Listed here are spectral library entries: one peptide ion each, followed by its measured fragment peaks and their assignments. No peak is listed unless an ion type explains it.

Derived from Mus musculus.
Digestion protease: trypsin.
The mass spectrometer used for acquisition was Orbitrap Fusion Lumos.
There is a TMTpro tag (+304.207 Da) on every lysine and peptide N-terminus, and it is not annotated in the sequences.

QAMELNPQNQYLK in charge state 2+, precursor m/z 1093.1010
226.119;12 (int(PQ))
305.214;41 (whole tag)
340.162;13 (int(NPQ))
405.280;17 (a1)
433.272;53 (b1)
451.319;87 (y1)
468.220;17 (int(PQNQ))
504.309;27 (b2)
564.404;27 (y2)
635.350;40 (b3)
727.468;31 (y3)
764.392;67 (b4)
877.480;52 (b5)
963.521;18 (a6)
969.565;22 (y5)
991.521;100 (b6)
1194.680;55 (y7)
Reliability: 0.99